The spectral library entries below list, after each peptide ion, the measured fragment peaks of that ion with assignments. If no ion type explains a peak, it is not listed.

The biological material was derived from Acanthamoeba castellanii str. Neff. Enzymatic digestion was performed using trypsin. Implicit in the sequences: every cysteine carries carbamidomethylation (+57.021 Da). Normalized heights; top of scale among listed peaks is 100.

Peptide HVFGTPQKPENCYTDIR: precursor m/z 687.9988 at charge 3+
[101.071,2] Q immonium | [110.072,31] H immonium
[120.081,2] F immonium | [136.076,3] Y immonium
[175.119,9] y1 | [198.123,2] internal-PQ-CO
[199.108,2] internal-TP | [205.098,2] internal-FG
[209.140,53] a2 | [226.118,15] internal-PQ
[227.102,2] internal-PE | [237.134,47] b2
[288.203,60] y2 | [354.213,16] internal-PQK
[366.192,10] b3-H2O | [384.203,3] b3
[524.262,10] b5-H2O | [542.271,12] b5
[667.336,3] y5 | [682.325,3] parent-NH3^3
[767.386,10] b7 | [811.382,3] y13^2
[827.365,4] y6 | [831.392,2] y14-NH3^2
[887.894,3] b15^2 | [895.468,3] b8
[941.415,8] y7 | [1070.446,5] y8
[1167.509,100] y9 | [1295.607,17] y10
[1520.712,39] y12 | [1678.776,5] y14
[1807.844,14] y15-H2O | [1825.852,88] y15
[1924.914,22] y16
Confidence: near certain

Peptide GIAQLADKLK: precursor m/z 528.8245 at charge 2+
[101.072,5] Q immonium | [129.103,26] y1-H2O
[130.086,6] y1-NH3 | [143.118,72] a2
[147.113,13] y1 | [157.134,3] internal-IA-CO
[171.113,41] b2 | [185.129,3] internal-IA
[200.103,25] internal-AQ | [242.150,12] b3
[244.129,3] internal-DK | [260.197,6] y2
[313.187,5] internal-IAQ | [315.167,3] internal-ADK
[370.209,5] b4 | [388.292,14] y3
[399.248,8] y7-H2O^2 | [399.742,11] y7-NH3^2
[428.253,9] internal-LADK | [503.319,9] y4
[556.350,2] y5-H2O | [574.357,38] y5
[687.440,59] y6 | [797.486,5] y7-H2O
[798.474,19] y7-NH3 | [815.500,22] y7
[869.515,3] y8-NH3 | [886.536,100] y8
[910.540,7] b9 | [999.624,2] y9
[1056.644,43] parent
Confidence: near certain